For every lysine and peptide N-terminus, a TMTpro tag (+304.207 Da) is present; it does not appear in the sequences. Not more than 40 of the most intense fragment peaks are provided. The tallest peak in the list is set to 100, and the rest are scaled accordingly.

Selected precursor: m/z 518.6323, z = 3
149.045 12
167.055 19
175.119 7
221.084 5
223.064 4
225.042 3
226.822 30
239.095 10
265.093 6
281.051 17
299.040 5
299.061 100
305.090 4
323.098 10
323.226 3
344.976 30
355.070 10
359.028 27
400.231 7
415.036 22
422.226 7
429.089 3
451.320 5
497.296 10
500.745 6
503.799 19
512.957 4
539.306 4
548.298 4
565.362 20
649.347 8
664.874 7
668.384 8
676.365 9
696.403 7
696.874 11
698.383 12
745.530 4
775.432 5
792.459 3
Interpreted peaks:
175.119	y1
400.231	y3
792.459	y6
503.799	y8^2
548.298	b2
649.347	b3
539.306	y4-17
676.365	y5-17
775.432	y6-17
512.957	precursor-17^3
Rank 1: QDTIVHRPQR
Estimated confidence: good
Modified residues: only the fixed ones
Calculated mass: 1552.8759 Da
Backbone bonds with an ion: 5 of 9
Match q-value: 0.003
Precursor neutral mass: 1552.875 Da

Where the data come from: Digest: trypsin. These spectra were measured on Orbitrap Fusion Lumos.